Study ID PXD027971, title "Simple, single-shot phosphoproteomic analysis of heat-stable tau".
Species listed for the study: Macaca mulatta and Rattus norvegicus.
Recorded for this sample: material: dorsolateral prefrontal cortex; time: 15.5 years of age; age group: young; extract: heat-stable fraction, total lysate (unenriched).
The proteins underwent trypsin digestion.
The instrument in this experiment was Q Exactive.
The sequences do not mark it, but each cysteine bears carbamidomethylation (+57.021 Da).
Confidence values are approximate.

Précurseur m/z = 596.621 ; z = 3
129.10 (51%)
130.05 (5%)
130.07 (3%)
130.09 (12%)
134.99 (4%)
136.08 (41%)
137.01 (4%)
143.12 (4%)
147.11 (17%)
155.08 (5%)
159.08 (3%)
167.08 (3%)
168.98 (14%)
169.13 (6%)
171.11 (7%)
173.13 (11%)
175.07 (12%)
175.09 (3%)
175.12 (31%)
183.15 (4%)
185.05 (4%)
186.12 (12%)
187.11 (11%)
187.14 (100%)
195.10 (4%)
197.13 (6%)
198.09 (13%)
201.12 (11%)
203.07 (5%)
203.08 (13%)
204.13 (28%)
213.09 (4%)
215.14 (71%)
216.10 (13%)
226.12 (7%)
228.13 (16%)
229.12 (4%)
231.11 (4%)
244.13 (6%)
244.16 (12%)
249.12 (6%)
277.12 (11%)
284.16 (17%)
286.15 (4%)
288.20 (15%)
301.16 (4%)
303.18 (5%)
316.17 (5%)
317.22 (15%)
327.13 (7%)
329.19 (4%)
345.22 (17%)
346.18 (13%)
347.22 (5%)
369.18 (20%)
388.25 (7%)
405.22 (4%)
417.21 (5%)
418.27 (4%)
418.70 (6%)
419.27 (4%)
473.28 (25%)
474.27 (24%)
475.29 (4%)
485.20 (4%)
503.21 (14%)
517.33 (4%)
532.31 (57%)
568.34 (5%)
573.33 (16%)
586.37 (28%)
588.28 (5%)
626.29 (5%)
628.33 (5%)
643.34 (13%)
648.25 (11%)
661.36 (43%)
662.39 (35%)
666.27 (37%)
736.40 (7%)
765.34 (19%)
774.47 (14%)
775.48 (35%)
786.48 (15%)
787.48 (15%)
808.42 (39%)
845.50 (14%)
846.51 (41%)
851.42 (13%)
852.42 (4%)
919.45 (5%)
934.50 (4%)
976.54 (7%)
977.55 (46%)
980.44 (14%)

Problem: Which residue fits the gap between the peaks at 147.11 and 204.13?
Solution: Subtraction gives 57.02, which matches the residue mass of glycine (G) (57.02).

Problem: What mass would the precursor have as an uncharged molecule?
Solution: 1786.841 Da = 3 × (m/z − 1.00728).

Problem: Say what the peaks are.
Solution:
532.31: y6
129.10: y1-H2O
136.08: Imm-Y
808.42: y8
666.27: b6
204.13: y2
765.34: b7
147.11: y1
317.22: y3
503.21: b5
980.44: b9
216.10: internal GSA
198.09: internal GSA-H2O
643.34: y7-H2O
186.12: y2-H2O
175.07: a2
130.09: y1-NH3
187.11: y2-NH3
648.25: b6-H2O
388.25: y4
203.07: b2
919.45: y9-NH3
475.29: y5
485.20: b5-H2O
185.05: b2-H2O

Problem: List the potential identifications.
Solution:
#1 DSGKDYVSQFEGSALGK - almost certain, 99%
Probably mixed in: TLMALGSVAVTK, 2+, precursor 595.84. Ions: b2 215.14, b3 346.18, b4 417.21, y4 418.27, y8 774.47, y9 845.50